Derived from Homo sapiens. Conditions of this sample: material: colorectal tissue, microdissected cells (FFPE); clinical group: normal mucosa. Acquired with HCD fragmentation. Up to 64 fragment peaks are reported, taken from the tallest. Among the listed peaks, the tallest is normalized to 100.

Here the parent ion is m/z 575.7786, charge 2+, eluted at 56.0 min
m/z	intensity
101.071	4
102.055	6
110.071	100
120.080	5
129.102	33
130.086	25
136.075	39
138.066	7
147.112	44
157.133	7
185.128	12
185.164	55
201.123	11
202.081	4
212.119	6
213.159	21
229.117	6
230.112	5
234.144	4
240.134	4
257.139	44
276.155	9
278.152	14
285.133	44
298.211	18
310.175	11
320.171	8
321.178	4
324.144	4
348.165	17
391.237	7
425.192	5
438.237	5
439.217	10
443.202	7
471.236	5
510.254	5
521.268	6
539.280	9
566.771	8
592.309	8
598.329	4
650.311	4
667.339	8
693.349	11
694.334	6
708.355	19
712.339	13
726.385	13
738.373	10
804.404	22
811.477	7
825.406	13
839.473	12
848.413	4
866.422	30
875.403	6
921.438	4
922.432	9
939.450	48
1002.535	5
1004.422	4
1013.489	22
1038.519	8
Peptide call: HFGTPTAYEK
Match confidence: high
Formula: C53H75N13O16 | Theoretical neutral mass: 1149.5455 Da | Bonds covered: 7 of 9 | Protein match: Xaa-Pro aminopeptidase 1 (XPNPEP1, Q9NQW7) | Protein positions: 432-441 | Organism: Homo sapiens | Residues the ladder does not order: G3-T4, P5-T6
Assignments: 147.112 y1+, 276.155 y2+, 439.217 y3+, 510.254 y4+, 708.355 y6+, 866.422 y8+, 1013.489 y9+, 285.133 b2+, 443.202 b4+, 712.339 b7+, 875.403 b8+, 129.102 y1-H2O+, 130.086 y1-NH3+, 848.413 y8-H2O+, 324.144 b3-H2O+, 425.192 b4-H2O+, 694.334 b7-H2O+, 257.139 a2+, 566.771 parent-H2O++, 102.055 imm. E, 110.071 imm. H, 120.080 imm. F, 136.075 imm. Y